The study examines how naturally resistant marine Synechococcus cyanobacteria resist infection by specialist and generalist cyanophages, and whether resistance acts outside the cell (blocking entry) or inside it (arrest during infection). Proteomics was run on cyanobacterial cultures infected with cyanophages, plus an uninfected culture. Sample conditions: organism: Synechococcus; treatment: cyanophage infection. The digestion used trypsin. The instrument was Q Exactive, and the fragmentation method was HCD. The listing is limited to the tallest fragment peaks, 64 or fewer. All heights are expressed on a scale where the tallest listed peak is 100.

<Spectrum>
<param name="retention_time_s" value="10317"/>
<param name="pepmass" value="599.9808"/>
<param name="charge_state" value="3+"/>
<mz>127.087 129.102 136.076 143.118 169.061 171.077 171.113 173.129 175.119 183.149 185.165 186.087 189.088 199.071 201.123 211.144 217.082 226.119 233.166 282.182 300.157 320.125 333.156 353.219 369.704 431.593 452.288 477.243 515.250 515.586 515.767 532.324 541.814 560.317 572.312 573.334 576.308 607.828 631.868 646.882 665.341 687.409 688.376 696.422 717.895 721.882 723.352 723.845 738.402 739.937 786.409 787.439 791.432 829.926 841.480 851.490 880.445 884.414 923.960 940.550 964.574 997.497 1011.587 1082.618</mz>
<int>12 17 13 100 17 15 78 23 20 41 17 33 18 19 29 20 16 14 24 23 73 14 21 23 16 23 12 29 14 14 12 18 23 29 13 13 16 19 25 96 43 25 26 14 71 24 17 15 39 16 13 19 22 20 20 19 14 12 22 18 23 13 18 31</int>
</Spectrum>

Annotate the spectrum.
mz,ion
175.119,y1
738.402,y6
369.704,y6++
851.490,y7
964.574,y8
532.324,y9++
631.868,y11++
717.895,y13++
791.432,y14++
217.082,b2
199.071,b2-H2O
189.088,a2

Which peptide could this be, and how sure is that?
ESFGDAQVLLHGLQQR, probability 0.99

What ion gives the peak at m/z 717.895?
That peak, m/z 717.895, is y13++: the last 13 residues (GDAQVLLHGLQQR), charge 2+.